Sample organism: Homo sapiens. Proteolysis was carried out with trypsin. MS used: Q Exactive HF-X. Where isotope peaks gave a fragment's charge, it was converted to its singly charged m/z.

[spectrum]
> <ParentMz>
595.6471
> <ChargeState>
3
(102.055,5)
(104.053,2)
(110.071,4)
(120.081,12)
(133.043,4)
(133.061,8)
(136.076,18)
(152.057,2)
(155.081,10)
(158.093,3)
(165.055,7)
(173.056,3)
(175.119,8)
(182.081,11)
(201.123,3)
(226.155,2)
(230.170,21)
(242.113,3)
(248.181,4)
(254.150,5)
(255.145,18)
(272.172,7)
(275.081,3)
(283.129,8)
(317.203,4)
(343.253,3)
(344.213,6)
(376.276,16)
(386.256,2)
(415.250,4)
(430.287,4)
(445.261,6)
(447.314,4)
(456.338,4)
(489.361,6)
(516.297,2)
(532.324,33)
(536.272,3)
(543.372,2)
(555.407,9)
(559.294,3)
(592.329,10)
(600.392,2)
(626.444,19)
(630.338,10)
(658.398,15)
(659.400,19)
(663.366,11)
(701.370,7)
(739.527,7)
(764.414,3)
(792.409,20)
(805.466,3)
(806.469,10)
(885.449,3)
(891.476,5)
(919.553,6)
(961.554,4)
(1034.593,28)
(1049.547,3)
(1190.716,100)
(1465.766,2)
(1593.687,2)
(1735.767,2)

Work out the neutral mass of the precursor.
1783.919 Da, i.e. (m/z − 1.00728) × 3.

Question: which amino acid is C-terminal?
Tyrosine (Y).

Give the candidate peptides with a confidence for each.
[TMT6plex]-NTFAEVTGLSPGVTY (0.99)

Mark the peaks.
[(102.06, "imm E"), (120.08, "imm F"), (136.08, "imm Y"), (182.08, "y1"), (230.17, "whole tag"), (283.13, "y2"), (344.21, "b1"), (445.26, "b2"), (536.27, "y5"), (592.33, "b3"), (663.37, "b4"), (764.41, "a5"), (792.41, "b5"), (891.48, "b6"), (1049.55, "b8")]

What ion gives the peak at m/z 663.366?
The ion observed at m/z 663.366 is b4. It represents the first 4 residues (NTFA), charge 1+.

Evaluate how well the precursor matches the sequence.
The expected m/z is 595.6471, making the error 0.0 ppm.